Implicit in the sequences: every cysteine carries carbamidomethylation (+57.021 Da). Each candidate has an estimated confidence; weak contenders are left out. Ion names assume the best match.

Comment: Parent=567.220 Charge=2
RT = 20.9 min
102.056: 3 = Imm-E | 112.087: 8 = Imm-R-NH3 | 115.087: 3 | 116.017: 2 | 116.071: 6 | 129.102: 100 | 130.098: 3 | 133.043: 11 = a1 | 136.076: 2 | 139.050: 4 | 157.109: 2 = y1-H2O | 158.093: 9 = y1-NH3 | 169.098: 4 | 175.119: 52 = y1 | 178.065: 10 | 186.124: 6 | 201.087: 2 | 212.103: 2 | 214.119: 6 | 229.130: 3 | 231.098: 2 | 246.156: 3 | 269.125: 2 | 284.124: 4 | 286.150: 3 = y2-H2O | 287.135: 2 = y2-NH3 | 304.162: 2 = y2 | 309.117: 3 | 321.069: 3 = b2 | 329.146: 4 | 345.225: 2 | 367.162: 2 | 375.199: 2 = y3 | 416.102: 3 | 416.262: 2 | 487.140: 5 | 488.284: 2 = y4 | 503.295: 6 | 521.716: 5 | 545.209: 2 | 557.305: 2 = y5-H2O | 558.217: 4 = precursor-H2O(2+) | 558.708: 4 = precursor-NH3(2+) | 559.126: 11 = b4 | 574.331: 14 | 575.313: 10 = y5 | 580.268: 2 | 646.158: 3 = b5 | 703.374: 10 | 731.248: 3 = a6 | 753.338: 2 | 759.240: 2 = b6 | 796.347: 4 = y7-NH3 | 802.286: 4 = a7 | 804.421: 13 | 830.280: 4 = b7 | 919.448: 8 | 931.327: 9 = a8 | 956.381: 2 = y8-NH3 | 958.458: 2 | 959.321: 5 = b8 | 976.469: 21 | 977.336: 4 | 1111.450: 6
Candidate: CCTDSLAER with a sodium ion in place of a proton (+21.982 Da) (unlocalised) - fairly high, 90%
From protein: Albumin (ALB, P35747) | Position in protein: 499-507 | Organism: Equus caballus | Precursor neutral mass: 1132.425 Da

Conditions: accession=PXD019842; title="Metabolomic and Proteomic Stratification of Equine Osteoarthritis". The sample material stems from Equus caballus. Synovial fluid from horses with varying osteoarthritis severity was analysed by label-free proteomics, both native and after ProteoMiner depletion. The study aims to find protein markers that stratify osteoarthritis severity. The sample: material: synovial fluid; extract: native (no depletion). The enzyme used for digestion was trypsin. For these measurements the instrument was Q Exactive.